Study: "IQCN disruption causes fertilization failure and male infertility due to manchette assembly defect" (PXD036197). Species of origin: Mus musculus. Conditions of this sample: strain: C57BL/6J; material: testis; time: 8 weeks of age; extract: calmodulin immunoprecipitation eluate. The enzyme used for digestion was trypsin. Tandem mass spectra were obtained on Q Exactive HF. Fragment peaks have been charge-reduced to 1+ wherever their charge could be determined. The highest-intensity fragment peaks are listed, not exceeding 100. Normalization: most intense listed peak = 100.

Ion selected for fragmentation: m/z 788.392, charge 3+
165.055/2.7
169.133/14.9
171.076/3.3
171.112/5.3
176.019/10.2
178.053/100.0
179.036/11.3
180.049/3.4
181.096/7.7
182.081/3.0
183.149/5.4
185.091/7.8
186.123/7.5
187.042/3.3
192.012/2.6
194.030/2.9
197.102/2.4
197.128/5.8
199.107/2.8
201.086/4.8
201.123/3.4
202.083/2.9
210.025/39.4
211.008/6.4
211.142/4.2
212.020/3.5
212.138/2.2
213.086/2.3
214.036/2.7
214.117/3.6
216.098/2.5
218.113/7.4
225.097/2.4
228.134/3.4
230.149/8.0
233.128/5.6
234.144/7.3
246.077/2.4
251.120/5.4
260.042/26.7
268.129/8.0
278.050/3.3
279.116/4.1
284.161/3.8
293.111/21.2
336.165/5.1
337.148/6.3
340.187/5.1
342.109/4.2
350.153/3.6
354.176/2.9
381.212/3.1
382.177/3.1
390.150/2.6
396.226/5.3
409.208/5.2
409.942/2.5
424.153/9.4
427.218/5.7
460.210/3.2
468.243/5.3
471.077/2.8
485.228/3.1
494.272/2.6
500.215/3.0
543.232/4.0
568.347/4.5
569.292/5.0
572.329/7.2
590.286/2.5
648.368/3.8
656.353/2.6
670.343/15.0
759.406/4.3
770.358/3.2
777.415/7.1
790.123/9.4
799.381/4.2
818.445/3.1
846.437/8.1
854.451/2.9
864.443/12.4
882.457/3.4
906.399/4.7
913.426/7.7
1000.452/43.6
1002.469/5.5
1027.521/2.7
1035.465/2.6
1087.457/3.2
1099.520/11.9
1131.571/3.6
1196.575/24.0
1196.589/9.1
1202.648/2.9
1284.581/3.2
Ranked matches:
1. EPTKPLESPTSPVSNETTSSFK (confidence 90%)
Modifications: none; Theoretical neutral mass: 2362.1540 Da; Share of listed intensity explained: 24%; Bond coverage: 10 of 21; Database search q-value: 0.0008; From protein: A-kinase anchor protein 12 (Akap12, Q9WTQ5); Residues: 263-284; Taxon: Mus musculus; Stretches of unproven order: E1-S8, P9-S11, S20-K22
Annotation: y9 at 1000.452, y11 at 1196.575, y6 at 670.343, b8-H2O at 864.443, y10 at 1099.520, y8 at 913.426, b7-H2O at 777.415, PLES internal at 427.218, y4 at 468.243, PLE internal at 340.187, y5 at 569.292, y7 at 799.381, b6-H2O at 648.368, SPV internal at 284.161, b8 at 882.457, y3 at 381.212, a2 at 199.107, y11-NH3²⁺ at 590.286